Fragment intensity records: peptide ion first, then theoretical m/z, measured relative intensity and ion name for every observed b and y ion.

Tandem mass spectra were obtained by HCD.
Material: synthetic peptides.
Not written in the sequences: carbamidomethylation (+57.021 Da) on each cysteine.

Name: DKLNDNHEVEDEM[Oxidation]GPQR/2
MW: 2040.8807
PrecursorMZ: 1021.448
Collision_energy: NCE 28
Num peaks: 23
175.119 8 y1
357.213 7 b3
457.252 11 y4
471.256 6 b4
586.283 61 b5
604.287 10 y5
700.326 11 b6
733.330 61 y6
837.385 26 b7
843.345 42 y14^2
848.357 23 y7
899.887 82 y15^2
963.934 100 y16^2
966.428 34 b8
977.399 35 y8
1065.496 21 b9
1076.468 35 y9
1194.539 22 b10
1205.510 24 y10
1309.566 42 b11
1342.569 28 y11
1456.612 31 y12
1571.639 7 y13

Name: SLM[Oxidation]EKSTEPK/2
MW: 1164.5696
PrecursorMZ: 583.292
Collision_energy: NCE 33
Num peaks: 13
147.113 19 y1
201.123 22 b2
244.166 100 y2
348.159 8 b3
474.256 7 y4
477.201 6 b4
483.234 49 y8^2
539.776 8 y9^2
561.288 21 y5
689.383 10 y6
818.425 18 y7
922.419 24 b8
965.461 22 y8

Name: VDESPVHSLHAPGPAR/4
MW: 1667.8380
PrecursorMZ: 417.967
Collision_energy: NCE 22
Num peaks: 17
175.119 10 y1
215.103 13 b2
246.156 6 y2
249.145 24 y5^2
284.664 5 y6^2
391.528 9 b11^3
400.230 5 y4
413.563 15 y12^3
442.574 10 y13^3
485.588 22 y14^3
497.283 48 y5
521.781 13 y10^2
523.930 100 y15^3
551.270 12 b10^2
586.788 10 b11^2
619.841 26 y12^2
663.357 12 y13^2

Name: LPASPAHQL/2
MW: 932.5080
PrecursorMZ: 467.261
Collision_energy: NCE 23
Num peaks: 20
132.102 1 y1
211.144 9 b2
260.160 3 y2
282.181 4 b3
283.158 1 y5^2
326.674 1 y6^2
337.685 1 b7^2
362.193 1 y7^2
369.213 5 b4
397.219 1 y3
401.714 15 b8^2
410.719 100 y8^2
468.257 1 y4
537.303 1 b6
565.309 12 y5
652.341 11 y6
674.362 5 b7
723.378 20 y7
802.421 1 b8
820.431 9 y8

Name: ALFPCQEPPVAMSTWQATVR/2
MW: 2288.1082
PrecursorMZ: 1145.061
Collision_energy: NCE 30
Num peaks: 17
175.119 6 y1
185.128 3 b2
375.235 2 y3
446.272 2 y4
722.374 55 y13^2
760.410 2 y6
861.458 2 y7
948.490 10 y8
979.467 18 y17^2
1053.001 6 y18^2
1079.530 12 y9
1150.567 16 y10
1249.636 2 y11
1346.688 12 y12
1443.741 100 y13
1572.784 9 y14
1700.842 2 y15